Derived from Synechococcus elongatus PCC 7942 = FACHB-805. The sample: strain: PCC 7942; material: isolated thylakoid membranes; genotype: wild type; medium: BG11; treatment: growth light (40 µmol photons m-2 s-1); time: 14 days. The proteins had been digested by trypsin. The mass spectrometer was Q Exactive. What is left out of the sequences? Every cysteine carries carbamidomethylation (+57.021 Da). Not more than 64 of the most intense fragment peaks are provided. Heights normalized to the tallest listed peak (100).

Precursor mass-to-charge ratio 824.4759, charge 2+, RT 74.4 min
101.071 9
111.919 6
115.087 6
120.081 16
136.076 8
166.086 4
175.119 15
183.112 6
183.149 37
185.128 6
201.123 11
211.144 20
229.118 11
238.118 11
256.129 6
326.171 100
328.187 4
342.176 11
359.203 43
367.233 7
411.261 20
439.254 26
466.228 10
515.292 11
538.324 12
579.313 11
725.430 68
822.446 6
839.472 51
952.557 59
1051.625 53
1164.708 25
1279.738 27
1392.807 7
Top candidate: GTPLDIVLNPLGVPSR, very strong, 99%
PTMs: none
Chemical formula: C74H126N20O22
Intensity explained: 89%
Bonds covered: 10 of 15
Observed mass: 1646.937 Da
Order not shown by the fragments: G1-P3, P10-L11, G12-V13, P14-S15
Marked peaks:
175.12 → y1
183.15 → internal PL-CO
201.12 → internal LD-CO
211.14 → internal PL
229.12 → internal LD
238.12 → b3-H2O
256.13 → b3
326.17 → internal PLD
328.19 → internal DIV
342.18 → y3-NH3
359.20 → y3
367.23 → internal PLGV
439.25 → internal PLDI
466.23 → b5-H2O
515.29 → y5
538.32 → internal PLDIV
579.31 → b6-H2O
725.43 → y7
822.45 → y8-NH3
839.47 → y8
952.56 → y9
1051.63 → y10
1164.71 → y11
1279.74 → y12
1392.81 → y13